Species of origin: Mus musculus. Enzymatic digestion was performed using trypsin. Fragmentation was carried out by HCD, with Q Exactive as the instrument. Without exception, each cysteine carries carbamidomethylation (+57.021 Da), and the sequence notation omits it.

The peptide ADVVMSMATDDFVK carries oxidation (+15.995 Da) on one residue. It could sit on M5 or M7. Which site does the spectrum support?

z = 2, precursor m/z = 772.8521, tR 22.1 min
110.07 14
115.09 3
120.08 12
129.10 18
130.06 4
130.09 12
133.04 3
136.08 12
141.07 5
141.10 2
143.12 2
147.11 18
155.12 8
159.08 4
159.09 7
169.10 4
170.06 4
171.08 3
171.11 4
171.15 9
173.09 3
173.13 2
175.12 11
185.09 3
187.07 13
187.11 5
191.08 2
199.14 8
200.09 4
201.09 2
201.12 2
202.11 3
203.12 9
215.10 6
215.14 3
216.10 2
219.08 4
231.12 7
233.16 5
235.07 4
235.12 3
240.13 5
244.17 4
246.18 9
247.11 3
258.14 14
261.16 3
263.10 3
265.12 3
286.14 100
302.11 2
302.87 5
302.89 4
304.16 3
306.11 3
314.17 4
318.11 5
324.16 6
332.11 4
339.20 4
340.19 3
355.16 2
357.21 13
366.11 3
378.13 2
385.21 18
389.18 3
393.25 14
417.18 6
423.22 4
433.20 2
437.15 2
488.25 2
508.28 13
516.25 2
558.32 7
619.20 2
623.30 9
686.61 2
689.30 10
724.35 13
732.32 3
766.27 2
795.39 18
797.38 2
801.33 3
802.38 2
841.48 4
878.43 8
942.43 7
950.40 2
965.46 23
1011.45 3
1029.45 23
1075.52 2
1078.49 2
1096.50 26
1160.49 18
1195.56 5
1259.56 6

When tested against b5 at 516.25, y8 at 942.43 and y9 at 1029.45, the placement at M7 holds and the placement at M5 does not. The modification resides on M7; written in full, ADVVMSM[Oxidation]ATDDFVK.

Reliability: 99%
Peak assignments:
120.08,Imm-F
129.10,y1-H2O
130.09,y1-NH3
147.11,y1
159.08,a2
171.15,internal VV-CO
173.09,internal AT
187.07,b2
187.11,internal DV-CO
191.08,internal MS-CO
199.14,internal VV
203.12,internal VM-CO
215.10,internal DV
219.08,internal MS
231.12,internal VM
235.07,internal SM[Oxidation]
246.18,y2
258.14,a3
263.10,internal DF
286.14,b3
306.11,internal SM[Oxidation]A
314.17,internal DVV
332.11,internal TDD
357.21,a4
366.11,internal MSM[Oxidation]
378.13,internal DDF
385.21,b4
393.25,y3
437.15,internal MSM[Oxidation]A
488.25,a5
508.28,y4
516.25,b5
623.30,y5
724.35,y6
795.39,y7
878.43,y8-CH4SO
942.43,y8
965.46,y9-CH4SO
1011.45,y9-H2O
1029.45,y9
1096.50,y10-CH4SO
1160.49,y10
1195.56,y11-CH4SO
1259.56,y11